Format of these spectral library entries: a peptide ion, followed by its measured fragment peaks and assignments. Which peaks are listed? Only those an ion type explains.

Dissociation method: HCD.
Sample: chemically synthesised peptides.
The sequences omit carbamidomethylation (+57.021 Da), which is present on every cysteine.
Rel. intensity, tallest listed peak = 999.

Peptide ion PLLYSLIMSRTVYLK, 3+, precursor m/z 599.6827
129.10 [53] [y1-H2O+]
130.09 [19] [y1-NH3+]
136.08 [27] [Imm-Y]
147.11 [69] [y1+]
183.15 [353] [a2+]
199.18 [31] [LL-CO internal]
201.12 [14] [SL internal]
211.14 [387] [b2+]
227.18 [45] [LL internal]
249.16 [15] [LY-CO internal]
260.20 [34] [y2+]
277.15 [13] [LY internal]
324.23 [110] [b3+]
423.26 [23] [y3+]
459.30 [17] [a4+]
487.29 [17] [b4+]
555.82 [25] [y9++]
612.36 [46] [y10++]
629.35 [20] [b11-H2O++]
638.36 [20] [b11++]
655.88 [154] [y11++]
678.89 [21] [b12-H2O++]
687.90 [23] [b12++]
737.41 [458] [y12++]
769.42 [18] [b13++]
769.93 [19] [b13++ isotope]
793.95 [999] [y13++]
850.49 [276] [y14++]
997.55 [25] [y8+]
1110.63 [13] [y9+]
Reliability: firm

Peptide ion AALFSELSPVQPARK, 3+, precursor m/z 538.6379
115.09 [84] [a2+]
120.08 [24] [Imm-F]
143.08 [159] [b2+]
157.13 [13] [AL-CO internal]
185.13 [16] [AL internal]
233.16 [88] [LF-CO internal]
256.17 [292] [b3+]
261.16 [78] [LF internal]
325.19 [16] [PVQ internal]
375.24 [63] [a4+]
398.25 [56] [y7++]
403.23 [60] [b4+]
417.20 [10] [SELS internal]
441.76 [89] [y8++]
453.59 [40] [y12+++]
471.30 [78] [y4+]
477.24 [13] [LFSE internal]
490.27 [16] [b5+]
491.28 [230] [y13+++]
498.30 [117] [y9++]
514.96 [19] [y14+++]
532.64 [44] [p-H2O+++]
532.97 [49] [p-H2O+++ isotope]
553.82 [17] [y10-H2O++]
562.82 [141] [y10++]
597.34 [21] [y11-H2O++]
599.36 [29] [y5+]
606.34 [999] [y11++]
619.31 [13] [b6+]
670.87 [36] [y12-H2O++]
679.87 [979] [y12++]
727.41 [14] [y13-H2O++]
736.42 [381] [y13++]
771.94 [43] [y14++]
795.48 [53] [y7+]
882.51 [20] [y8+]
Reliability: firm